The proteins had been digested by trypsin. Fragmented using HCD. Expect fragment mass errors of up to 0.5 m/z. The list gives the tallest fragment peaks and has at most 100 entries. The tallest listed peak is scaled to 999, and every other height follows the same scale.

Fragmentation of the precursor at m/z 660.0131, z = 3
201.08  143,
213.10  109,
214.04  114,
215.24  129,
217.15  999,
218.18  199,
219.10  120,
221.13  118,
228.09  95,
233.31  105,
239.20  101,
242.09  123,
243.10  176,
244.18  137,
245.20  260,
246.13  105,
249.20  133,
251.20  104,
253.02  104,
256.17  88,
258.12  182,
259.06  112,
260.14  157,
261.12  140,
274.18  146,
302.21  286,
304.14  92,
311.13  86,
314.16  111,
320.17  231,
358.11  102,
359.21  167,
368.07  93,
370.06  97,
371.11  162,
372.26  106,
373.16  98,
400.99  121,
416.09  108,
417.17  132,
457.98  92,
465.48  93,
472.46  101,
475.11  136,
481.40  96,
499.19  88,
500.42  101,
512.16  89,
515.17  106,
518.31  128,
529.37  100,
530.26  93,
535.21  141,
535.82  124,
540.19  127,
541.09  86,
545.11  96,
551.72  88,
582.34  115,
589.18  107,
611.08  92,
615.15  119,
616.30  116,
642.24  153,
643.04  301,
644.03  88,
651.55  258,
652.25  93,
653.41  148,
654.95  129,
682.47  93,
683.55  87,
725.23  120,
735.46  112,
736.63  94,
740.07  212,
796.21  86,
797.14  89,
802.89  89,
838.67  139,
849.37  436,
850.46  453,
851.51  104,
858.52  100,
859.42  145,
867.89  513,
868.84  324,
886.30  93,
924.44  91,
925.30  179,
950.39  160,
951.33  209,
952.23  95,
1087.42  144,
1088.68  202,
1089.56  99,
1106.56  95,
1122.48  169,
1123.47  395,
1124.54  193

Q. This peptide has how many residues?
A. 17 residues in total.

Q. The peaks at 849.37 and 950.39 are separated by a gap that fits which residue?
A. The residue mass of threonine (T) is 101.05, which matches the gap of 101.02.

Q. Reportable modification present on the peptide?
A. No, there is none to report.

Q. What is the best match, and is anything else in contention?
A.
1. MLGAEIFEHTPVLHVER (high, 99%)

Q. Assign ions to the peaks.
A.
304.14 y2
540.19 y4
653.41 y5
849.37 y7
950.39 y8
682.47 y11++
867.89 y15++
245.20 b2
302.21 b3
615.15 b6
217.15 a2
274.18 a3

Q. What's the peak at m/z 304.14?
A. What appears at m/z 304.14 is y2, namely the last 2 residues (ER), charge 1+.